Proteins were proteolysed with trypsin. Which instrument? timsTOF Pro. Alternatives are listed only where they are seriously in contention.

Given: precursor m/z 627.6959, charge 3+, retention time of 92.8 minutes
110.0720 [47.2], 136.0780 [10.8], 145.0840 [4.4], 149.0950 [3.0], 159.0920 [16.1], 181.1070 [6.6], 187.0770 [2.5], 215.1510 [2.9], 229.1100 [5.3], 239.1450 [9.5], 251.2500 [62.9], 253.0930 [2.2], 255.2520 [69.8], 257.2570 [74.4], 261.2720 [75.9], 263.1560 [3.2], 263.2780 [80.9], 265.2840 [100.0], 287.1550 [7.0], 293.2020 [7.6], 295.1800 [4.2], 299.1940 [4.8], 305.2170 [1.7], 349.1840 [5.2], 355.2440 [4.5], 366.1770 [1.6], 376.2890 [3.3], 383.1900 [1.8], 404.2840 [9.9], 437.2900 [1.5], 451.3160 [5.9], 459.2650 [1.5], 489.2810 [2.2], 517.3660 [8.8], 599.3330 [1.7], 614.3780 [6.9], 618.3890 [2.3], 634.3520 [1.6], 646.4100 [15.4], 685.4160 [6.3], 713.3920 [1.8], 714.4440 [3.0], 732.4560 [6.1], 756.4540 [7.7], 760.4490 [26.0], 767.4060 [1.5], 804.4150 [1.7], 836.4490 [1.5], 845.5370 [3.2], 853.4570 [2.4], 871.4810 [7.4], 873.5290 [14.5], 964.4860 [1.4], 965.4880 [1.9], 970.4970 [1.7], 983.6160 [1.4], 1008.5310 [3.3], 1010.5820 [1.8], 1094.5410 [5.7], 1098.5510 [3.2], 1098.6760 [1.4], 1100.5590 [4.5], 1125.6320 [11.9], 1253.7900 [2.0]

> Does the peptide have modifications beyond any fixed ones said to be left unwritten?
Yes. On the peptide: a TMTpro tag on the N-terminus and a TMTpro tag on K11.

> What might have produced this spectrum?
(tmtpro)-VIENLHDAAYK(tmtpro)
Match probability: 99%

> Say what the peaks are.
110.0720 = imm. H, 760.4490 = b_4, 646.4100 = b_3, 873.5290 = b_5, 1125.6320 = b_7, 136.0780 = imm. Y, 404.2840 = b_1, 517.3660 = b_2, 756.4540 = y_4, 871.4810 = y_5, 614.3780 = y_2, 685.4160 = y_3, 732.4560 = a_4, 451.3160 = y_1, 1008.5310 = y_6, 376.2890 = a_1, 845.5370 = a_5, 853.4570 = y_5-H2O, 1010.5820 = b_6, 634.3520 = b_9++, 366.1770 = int LHD